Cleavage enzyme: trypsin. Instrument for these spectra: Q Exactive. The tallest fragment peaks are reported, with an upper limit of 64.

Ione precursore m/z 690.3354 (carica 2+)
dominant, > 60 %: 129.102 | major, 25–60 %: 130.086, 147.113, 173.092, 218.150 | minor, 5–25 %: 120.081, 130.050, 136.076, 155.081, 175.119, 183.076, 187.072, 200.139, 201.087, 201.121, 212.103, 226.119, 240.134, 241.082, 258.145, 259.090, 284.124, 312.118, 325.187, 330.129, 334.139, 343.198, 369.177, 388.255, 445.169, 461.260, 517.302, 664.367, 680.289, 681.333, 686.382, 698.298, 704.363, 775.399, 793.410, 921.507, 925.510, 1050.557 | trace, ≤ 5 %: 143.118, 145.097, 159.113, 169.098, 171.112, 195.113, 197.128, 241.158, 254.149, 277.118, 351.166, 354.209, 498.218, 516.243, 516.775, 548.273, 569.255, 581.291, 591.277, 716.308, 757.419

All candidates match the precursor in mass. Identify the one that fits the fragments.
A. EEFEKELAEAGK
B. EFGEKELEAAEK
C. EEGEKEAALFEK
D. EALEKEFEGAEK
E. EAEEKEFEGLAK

EAEEKEFEGLAK, option E. Matched b and y ion counts: 2 for A, 4 for B, 2 for C, 2 for D and 12 for E.

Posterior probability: 0.99
Ions assigned: imm. F (120.08); y1-H2O (129.10); y1-NH3 (130.09); GL-CO internal (143.12); y1 (147.11); GL internal (171.11); a2 (173.09); b2-H2O (183.08); EG internal (187.07); y2-H2O (200.14); b2 (201.09); y2-NH3 (201.12); y2 (218.15); EK-H2O internal (240.13); EK internal (258.15); EF internal (277.12); b3-H2O (312.12); b3 (330.13); FEG internal (334.14); y4 (388.26); y8(2+) (461.26); y9-H2O(2+) (516.78); y5 (517.30); b5-H2O (569.26); y10-H2O(2+) (581.29); y6 (664.37); prec-H2O(2+) (681.33); b6-H2O (698.30); b6 (716.31); y7-H2O (775.40); y7 (793.41); y8 (921.51); y9 (1050.56)